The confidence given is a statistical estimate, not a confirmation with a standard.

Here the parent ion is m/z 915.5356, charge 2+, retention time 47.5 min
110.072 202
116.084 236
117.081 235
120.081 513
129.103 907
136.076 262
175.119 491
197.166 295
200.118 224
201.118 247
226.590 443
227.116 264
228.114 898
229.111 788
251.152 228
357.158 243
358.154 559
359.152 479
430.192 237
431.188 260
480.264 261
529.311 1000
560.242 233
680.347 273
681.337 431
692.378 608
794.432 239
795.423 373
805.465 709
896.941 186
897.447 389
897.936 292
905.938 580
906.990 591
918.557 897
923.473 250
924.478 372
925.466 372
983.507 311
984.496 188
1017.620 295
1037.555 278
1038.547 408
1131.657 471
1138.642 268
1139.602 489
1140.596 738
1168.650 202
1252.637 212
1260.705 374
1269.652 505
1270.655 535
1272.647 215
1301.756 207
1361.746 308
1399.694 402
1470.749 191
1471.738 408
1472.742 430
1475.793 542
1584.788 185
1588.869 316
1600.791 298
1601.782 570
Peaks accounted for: {"y1": 175.119, "y5": 529.311, "y6": 692.378, "y7": 805.465, "y8": 918.557, "y9": 1017.620, "y10": 1131.657, "y11": 1260.705, "y12": 1361.746, "y13": 1475.793, "y14": 1588.869, "b11": 1301.756, "imm(Y)": 136.076}
Proposed peptides:
1) KLLNTENVILYPVSAR, 0.99
Theoretical neutral mass: 1829.0411 Da; Precursor error: +8.5 ppm; Matched intensity: 25%; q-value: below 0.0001

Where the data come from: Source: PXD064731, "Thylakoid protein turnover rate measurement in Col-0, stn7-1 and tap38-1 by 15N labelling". The biological material was derived from Arabidopsis thaliana. The study asks how state transitions affect thylakoid protein turnover in Arabidopsis. In vivo 15N labelling was used to measure turnover rates in wild type Col-0 and in stn7-1 and tap38-1 knockout mutants, which are locked in State I and State II respectively. Only two wild-type runs, at labelling time points T0 and T1, are present here. Thylakoid proteins reduced (TCEP), alkylated (iodoacetamide), trypsin in-solution digest, C18 desalting; nano-LC (Ultimate 3000, PepMap C18) on Orbitrap Exploris 240 with a long acetonitrile gradient; 15N metabolic labelling for turnover. Sample conditions: strain: Col-0; genotype: wild type; treatment: 15N metabolic labelling. Proteins were subjected to digestion with trypsin. Instrument = Orbitrap Exploris 240; fragmentation = HCD.